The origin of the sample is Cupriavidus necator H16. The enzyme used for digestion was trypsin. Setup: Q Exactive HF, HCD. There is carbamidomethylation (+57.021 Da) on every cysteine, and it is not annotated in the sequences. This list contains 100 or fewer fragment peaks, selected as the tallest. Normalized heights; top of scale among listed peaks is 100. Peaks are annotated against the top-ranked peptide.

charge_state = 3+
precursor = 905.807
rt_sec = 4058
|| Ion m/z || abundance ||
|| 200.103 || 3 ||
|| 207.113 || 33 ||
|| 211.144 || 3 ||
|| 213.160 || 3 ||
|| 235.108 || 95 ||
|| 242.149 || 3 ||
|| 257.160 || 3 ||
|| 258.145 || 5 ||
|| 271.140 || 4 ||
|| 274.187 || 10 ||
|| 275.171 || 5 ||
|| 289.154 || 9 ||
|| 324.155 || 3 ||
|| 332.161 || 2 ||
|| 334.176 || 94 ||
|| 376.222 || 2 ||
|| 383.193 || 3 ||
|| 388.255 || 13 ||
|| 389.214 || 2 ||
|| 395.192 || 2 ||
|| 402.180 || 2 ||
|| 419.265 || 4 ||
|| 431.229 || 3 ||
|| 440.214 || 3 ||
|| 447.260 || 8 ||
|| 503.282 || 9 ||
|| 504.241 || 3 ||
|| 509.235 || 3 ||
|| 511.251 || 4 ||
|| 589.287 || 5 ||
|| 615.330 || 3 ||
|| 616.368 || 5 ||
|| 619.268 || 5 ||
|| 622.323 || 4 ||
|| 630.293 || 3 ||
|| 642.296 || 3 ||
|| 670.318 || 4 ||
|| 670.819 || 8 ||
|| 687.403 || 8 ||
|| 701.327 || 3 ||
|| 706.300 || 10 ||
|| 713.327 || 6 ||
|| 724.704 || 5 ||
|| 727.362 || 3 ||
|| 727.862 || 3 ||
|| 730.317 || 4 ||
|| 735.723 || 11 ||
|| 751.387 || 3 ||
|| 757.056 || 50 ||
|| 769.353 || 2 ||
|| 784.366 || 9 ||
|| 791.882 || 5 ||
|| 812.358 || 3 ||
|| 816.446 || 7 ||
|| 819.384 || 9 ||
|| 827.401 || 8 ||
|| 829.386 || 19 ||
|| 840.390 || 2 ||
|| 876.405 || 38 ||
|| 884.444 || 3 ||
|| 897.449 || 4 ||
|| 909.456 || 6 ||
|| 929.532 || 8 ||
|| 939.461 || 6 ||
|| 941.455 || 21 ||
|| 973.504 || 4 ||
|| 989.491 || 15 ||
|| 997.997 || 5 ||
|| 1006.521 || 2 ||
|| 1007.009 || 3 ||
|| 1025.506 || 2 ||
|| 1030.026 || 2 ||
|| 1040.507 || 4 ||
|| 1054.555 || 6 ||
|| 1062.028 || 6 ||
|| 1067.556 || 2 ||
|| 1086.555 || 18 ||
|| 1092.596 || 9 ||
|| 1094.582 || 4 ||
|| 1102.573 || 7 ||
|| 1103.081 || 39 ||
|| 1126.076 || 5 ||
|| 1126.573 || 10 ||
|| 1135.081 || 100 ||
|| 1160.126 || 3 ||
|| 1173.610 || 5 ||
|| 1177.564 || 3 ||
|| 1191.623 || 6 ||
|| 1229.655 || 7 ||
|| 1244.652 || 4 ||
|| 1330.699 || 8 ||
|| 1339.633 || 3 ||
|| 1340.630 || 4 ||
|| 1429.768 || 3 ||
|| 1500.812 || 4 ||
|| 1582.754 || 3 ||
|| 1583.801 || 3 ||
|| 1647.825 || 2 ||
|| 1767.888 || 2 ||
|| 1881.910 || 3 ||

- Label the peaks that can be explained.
  275.171	y2
388.255	y3
503.282	y4
616.368	y5
687.403	y6
816.446	y7
929.532	y8
1092.596	y9
1229.655	y10
615.330	y10++
1330.699	y11
1429.768	y12
1500.812	y13
973.504	y17++
1086.555	y19++
1135.081	y20++
1191.623	y21++
235.108	b2
334.176	b3
447.260	b4
257.160	y2-H2O
258.145	y2-NH3
1054.555	y19-CH4SO++
1103.081	y20-CH4SO++
1126.076	y20-H2O++
1126.573	y20-NH3++
207.113	a2
419.265	a4
211.144	LP internal
213.160	VL internal
242.149	LQ internal
324.155	PPE internal
332.161	LM(ox)A internal
376.222	YVL internal
395.192	PPEA internal
402.180	THY internal
431.229	LM(ox)AV internal
509.235	PPEAN internal
622.323	PPEANL internal

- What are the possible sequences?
  AYVLPPEANLM(ox)AVTHYLEALDLQK - 99%

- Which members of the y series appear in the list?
  y2, y3, y4, y5, y6, y7, y8, y9, y10, y11, y12, y13, y17, y19, y20 and y21.